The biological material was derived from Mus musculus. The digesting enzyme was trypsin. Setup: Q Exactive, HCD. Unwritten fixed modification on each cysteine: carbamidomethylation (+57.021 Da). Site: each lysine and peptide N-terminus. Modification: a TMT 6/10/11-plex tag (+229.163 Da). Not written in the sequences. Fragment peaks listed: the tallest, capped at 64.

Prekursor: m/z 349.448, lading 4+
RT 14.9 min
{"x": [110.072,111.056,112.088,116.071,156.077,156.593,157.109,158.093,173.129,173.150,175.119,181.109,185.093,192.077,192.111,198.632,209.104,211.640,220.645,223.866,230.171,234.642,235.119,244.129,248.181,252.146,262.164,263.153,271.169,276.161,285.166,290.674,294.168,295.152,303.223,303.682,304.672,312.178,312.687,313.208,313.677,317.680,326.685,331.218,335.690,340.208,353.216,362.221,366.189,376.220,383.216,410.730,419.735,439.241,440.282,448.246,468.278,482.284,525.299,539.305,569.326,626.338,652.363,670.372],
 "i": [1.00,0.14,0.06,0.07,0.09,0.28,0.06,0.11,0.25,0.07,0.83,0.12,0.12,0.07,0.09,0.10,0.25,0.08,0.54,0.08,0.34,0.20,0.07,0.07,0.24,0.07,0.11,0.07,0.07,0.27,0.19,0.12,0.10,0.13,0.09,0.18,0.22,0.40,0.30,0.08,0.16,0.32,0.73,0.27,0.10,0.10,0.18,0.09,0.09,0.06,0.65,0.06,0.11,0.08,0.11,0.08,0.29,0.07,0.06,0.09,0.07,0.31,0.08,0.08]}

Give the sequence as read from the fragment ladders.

Precursor record: m/z 349.448 | charge 4+ | neutral mass 1393.763 Da.

y ladder as read from the C-terminus, with water plus a proton (19.018) as the base:
y1 175.119: +156.101 = R
y2 312.178: +137.059 = H
y3 383.216: +71.038 = A
y4 482.284: +99.068 = V
y5 539.305: +57.021 = G
y6 626.338: +87.033 = S
From the last y ion to the whole peptide (MH+): 768.43 = an unread stretch

Stepping through the b ions from the N-terminus, beginning from a proton (1.007):
b1 331.218: +330.211 = T with the terminal +229.16
b2 468.278: +137.060 = H
b3 569.326: +101.048 = T
b4 670.372: +101.046 = T

b 670.372 plus y 626.338 differs from the neutral mass plus two protons by 99.07 = V

The matched peptide is THTTVSGVAHR, calculated mass 1393.763 Da.

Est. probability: 99%
Labelled peaks:
  110.072 imm H
  112.088 imm R-NH3
  156.593 y_2++
  157.109 y_1-H2O
  158.093 y_1-NH3
  175.119 y_1
  181.109 int(AH-CO)
  192.111 y_3++
  209.104 int(AH)
  230.171 intact tag
  234.642 b_2++
  244.129 int(VSG)
  285.166 b_3++
  294.168 y_2-H2O
  295.152 y_2-NH3
  303.223 a_1
  312.178 y_2
  326.685 b_4-H2O++
  331.218 b_1
  335.690 b_4++
  366.189 y_3-NH3
  376.220 b_5-H2O++
  383.216 y_3
  419.735 b_6-H2O++
  440.282 a_2
  448.246 b_7-H2O++
  468.278 b_2
  482.284 y_4
  539.305 y_5
  569.326 b_3
  626.338 y_6
  652.363 b_4-H2O
  670.372 b_4